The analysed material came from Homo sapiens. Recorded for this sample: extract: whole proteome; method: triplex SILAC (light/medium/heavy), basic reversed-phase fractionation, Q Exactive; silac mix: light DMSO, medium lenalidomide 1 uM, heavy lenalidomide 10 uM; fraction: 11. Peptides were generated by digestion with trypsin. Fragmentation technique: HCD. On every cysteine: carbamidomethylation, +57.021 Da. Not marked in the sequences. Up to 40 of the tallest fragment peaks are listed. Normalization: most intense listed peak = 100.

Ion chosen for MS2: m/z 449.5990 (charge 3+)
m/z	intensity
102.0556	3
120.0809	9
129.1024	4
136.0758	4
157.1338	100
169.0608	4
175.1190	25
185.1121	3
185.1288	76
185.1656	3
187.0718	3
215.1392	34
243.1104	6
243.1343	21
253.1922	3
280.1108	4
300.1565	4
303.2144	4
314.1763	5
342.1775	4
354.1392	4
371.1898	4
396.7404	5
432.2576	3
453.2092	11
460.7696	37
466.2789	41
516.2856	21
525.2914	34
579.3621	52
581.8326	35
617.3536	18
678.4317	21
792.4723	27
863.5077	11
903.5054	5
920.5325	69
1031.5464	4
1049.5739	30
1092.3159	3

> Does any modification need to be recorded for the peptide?
No, there is none to report.

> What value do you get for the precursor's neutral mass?
Neutral mass: 1345.775 Da; formula: (m/z − 1.00728) × 3.

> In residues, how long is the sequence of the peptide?
12 residues long.

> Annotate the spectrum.
y1 +R 175.1190; y2 +K 303.2144; y3 +Y 466.2789; y4 +I 579.3621; y5 +V 678.4317; y6 +N 792.4723; y6^2 396.7404; y7 +A 863.5077; y7^2 432.2576; y8 +G 920.5325; y8^2 460.7696; y9 +E 1049.5739; y9^2 525.2914; y10^2 +L 581.8326; y11^2 +A 617.3536; b2 +IA 185.1288; y8-NH3 903.5054; y9-H2O^2 516.2856; a2 157.1338; internal EG-H2O 169.0608; internal EG 187.0718; internal LE-CO 215.1392; internal GAN 243.1104; internal LE 243.1343; internal LEG 300.1565; internal GANV 342.1775; internal ALEG 371.1898; E immonium 102.0556; Y immonium 136.0758

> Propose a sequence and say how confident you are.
{"IALEGANVIYKR": "almost certain, 99%"}

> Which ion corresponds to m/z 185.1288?
The ion at m/z 185.1288 is b2, corresponding to the first 2 residues (IA), charge 1+.

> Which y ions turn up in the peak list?
y1, y2, y3, y4, y5, y6, y7, y8, y9, y10 and y11.

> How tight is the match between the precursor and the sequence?
Compared with the calculated m/z (449.5979), the error amounts to +2.5 ppm.

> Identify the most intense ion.
The identity of the m/z 157.1338 peak is a2: the first 2 residues (IA), charge 1+, minus CO.